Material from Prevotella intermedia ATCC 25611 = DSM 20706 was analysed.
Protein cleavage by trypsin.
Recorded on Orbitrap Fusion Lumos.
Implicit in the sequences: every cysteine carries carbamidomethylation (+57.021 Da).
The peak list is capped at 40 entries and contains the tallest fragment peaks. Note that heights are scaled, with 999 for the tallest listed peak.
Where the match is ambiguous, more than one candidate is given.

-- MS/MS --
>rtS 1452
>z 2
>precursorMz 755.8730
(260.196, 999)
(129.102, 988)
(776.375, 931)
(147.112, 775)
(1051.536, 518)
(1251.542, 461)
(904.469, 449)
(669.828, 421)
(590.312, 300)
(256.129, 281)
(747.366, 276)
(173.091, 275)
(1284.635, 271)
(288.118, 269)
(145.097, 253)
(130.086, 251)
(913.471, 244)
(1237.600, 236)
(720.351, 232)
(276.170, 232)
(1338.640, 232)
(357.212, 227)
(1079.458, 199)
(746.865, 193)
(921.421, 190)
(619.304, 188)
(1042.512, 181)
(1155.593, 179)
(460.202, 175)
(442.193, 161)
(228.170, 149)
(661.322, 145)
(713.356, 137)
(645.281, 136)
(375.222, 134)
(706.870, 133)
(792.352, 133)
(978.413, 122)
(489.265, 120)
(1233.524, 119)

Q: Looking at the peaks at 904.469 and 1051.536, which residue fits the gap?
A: It works out to 147.067, which fits phenylalanine (F) (residue mass 147.068).

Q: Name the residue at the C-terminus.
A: K = lysine.

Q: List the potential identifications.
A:
1. ATTGEFKGETNDLK: 0.99

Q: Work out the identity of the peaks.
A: 129.102 (y1-H2O), 130.086 (y1-NH3), 145.097 (a2), 147.112 (y1), 173.091 (b2), 256.129 (b3-H2O), 260.196 (y2), 276.170 (FK internal), 288.118 (TGE internal), 357.212 (y3-H2O), 375.222 (y3), 442.193 (b5-H2O), 460.202 (b5), 489.265 (y4), 590.312 (y5), 619.304 (y11++), 669.828 (y12++), 720.351 (y13++), 746.865 (precursor-H2O++), 747.366 (precursor-H2O++ 13C), 776.375 (y7), 904.469 (y8), 921.421 (b9), 1051.536 (y9), 1233.524 (b12-H2O), 1237.600 (y11), 1251.542 (b12), 1338.640 (y12)

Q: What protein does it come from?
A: Chaperone protein HtpG (CTI18_12385, A0A2G8I880), residues 47 to 60; number of other genes with the same peptide: 12.

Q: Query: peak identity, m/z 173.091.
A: The m/z 173.091 peak is b2, meaning the first 2 residues (AT), charge 1+.